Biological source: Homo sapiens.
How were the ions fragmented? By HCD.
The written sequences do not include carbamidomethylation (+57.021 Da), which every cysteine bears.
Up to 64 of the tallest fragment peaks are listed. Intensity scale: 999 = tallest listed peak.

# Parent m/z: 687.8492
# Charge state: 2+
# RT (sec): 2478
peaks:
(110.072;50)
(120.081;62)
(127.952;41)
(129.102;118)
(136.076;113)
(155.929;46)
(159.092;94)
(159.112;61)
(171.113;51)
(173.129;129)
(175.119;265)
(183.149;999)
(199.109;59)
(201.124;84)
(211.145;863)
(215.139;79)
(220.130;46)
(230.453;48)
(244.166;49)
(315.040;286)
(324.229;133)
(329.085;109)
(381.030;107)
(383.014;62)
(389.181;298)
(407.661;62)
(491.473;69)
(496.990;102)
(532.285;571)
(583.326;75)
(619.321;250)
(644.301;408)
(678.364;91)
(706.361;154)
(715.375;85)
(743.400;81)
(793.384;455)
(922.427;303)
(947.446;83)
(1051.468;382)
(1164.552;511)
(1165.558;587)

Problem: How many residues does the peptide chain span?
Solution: It contains 12 residues.

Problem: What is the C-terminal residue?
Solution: Arginine, written R.

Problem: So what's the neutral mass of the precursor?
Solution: It comes to 1373.684 Da, via (m/z − 1.00728) × 2.

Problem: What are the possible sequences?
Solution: PIIEESSSPPYR
P(correct): 0.99

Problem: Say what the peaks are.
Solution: 136.076 -> imm Y; 175.119 -> y1; 183.149 -> a2; 211.145 -> b2; 324.229 -> b3; 532.285 -> y4; 619.321 -> y5; 793.384 -> y7; 922.427 -> y8; 1051.468 -> y9; 1164.552 -> y10; 1165.558 -> y10 M+1

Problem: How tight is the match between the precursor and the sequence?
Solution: Using the theoretical m/z of 687.8486, one obtains an error of +0.8 ppm.